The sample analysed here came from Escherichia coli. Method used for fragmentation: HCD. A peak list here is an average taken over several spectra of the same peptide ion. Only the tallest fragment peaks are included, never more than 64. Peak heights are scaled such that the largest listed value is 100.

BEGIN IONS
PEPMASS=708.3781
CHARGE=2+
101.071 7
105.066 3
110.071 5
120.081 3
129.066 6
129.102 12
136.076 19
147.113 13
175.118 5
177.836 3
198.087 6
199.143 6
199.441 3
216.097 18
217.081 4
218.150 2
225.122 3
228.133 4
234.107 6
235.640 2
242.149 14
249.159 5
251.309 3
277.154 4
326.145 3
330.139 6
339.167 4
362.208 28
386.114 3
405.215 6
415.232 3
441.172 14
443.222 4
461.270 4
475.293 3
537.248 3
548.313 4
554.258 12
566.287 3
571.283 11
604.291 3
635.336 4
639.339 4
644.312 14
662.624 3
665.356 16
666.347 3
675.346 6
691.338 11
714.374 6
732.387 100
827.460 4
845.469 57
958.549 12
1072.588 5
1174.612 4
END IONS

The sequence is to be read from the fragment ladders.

Taking the precursor at m/z 708.3781 with its charge of 2+, we get a neutral mass of 1414.742 Da.

Starting from water plus a proton (19.018), the y series reads from the C-terminus:
y1 147.113: +128.095 = K
y2 218.150: +71.037 = A
y? 461.270: +243.120 = a gap that fits D + K, or G + W, or R + S (order open)
y? 635.336: +174.066 = a gap that fits A + C, or S + S (order open)
y? 732.387: +97.051 = P
y? 845.469: +113.082 = L/I
y? 958.549: +113.080 = L/I
y? 1072.588: +114.039 = N
From the final y ion to the whole peptide (MH+): 343.16 = residues left unassigned

Series: b; read from: N-terminus; start: a proton (1.007):
b? 129.066: +128.059 = a gap that fits Q, or A + G (order open)
b? 216.097: +87.031 = S
b? 571.283: +355.186 = residues left unassigned

Across the two ladders, b 216.097 to the complement of y 1072.588: 128.07 = Q

The steps fix <gap 128.059>SQNLLP<gap 174.066><gap 243.120>AK, where a mass stands for residues that they leave open. Any L could be I.

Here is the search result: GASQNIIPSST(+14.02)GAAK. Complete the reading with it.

128.059 Da is GA, whose residues add up to 128.059.
174.066 Da is SS, whose residues add up to 174.064.
243.120 Da is T(+14.02)GA, whose residues add up to 243.122.
Peptide mass: 1414.742 Da (calculated).

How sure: very strong
Interpreted peaks: 732.387 y8, 845.469 y9, 216.097 b3, 441.172 b5-NH3, 147.113 y1, 129.102 y1-H2O, 958.549 y10, 554.258 b6-NH3, 571.283 b6, 101.071 a2, 129.066 b2, 714.374 y8-H2O, 198.087 b3-H2O, 330.139 SQN internal, 1072.588 y11, 635.336 y7, 228.133 NI internal, 461.270 y5, 827.460 y9-H2O, 443.222 SQNI internal, 326.145 b4-H2O, 218.150 y2